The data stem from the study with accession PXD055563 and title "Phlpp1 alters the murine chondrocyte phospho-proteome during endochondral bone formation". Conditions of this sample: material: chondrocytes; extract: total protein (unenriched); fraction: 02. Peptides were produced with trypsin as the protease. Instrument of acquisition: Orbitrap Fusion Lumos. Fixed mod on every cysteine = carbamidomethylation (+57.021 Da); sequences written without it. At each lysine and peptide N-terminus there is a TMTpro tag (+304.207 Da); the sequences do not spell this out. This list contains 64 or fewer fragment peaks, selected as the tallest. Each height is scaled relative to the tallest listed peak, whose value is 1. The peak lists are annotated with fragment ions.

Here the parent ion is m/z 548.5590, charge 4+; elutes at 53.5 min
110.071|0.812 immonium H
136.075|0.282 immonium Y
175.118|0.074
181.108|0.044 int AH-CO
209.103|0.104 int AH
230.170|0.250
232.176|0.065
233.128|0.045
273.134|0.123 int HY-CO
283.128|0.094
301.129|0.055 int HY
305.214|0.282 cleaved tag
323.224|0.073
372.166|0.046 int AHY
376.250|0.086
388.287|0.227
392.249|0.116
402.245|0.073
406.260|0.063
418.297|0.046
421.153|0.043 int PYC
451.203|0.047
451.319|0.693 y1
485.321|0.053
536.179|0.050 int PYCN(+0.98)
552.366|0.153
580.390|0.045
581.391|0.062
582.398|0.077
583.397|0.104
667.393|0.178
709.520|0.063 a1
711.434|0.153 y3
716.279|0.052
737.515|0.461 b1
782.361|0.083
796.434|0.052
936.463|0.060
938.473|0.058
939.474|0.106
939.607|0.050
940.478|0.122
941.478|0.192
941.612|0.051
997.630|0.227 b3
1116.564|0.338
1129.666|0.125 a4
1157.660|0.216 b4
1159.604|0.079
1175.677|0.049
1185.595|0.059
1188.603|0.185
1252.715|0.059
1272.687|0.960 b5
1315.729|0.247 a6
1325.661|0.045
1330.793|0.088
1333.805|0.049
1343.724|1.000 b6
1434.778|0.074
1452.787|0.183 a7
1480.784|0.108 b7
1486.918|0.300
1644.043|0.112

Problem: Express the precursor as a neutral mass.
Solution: 2190.207 Da, from (m/z − 1.00728) × 4.

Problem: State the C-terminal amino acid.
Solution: The residue is lysine (K).

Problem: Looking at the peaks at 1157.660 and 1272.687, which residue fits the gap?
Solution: The difference is 115.027, which corresponds to asparagine (N) with deamidation, residue mass 115.027.

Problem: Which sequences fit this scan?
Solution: KPYCN(+0.98)AHYPK [confident, 98%]